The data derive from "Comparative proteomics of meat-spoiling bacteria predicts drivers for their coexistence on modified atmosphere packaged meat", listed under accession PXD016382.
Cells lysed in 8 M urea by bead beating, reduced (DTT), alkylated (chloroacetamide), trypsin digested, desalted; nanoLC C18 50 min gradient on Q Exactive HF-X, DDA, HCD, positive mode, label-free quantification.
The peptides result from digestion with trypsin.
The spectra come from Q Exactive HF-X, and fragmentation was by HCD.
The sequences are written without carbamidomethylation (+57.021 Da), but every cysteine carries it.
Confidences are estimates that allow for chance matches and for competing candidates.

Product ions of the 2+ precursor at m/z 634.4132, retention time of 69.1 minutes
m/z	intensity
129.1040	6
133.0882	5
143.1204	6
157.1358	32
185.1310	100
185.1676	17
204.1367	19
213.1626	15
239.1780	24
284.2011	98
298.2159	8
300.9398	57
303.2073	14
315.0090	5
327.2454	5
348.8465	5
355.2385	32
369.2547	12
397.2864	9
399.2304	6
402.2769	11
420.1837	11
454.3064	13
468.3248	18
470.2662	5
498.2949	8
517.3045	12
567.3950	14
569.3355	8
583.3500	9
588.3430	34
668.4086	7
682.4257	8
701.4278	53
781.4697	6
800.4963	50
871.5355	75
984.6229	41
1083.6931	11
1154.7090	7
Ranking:
* IAVLAVLADVVGK (99%)
Precursor mass error: +16.3 ppm; Cleavages seen: 10 of 12; Protein match: Glutamine--fructose-6-phosphate aminotransferase [isomerizing] (glmS, A0AAW8RB48); Residues the ladder does not order: I1-A2, G12-K13
Ion assignments: 204.1367 = y(2) | 303.2073 = y(3) | 402.2769 = y(4) | 517.3045 = y(5) | 588.3430 = y(6) | 701.4278 = y(7) | 800.4963 = y(8) | 871.5355 = y(9) | 984.6229 = y(10) | 1083.6931 = y(11) | 185.1310 = b(2) | 284.2011 = b(3) | 397.2864 = b(4) | 468.3248 = b(5) | 567.3950 = b(6) | 129.1040 = y(1)-H2O | 157.1358 = a(2) | 185.1676 = int VL-CO | 213.1626 = int VL | 355.2385 = int AVLA | 399.2304 = int VLAD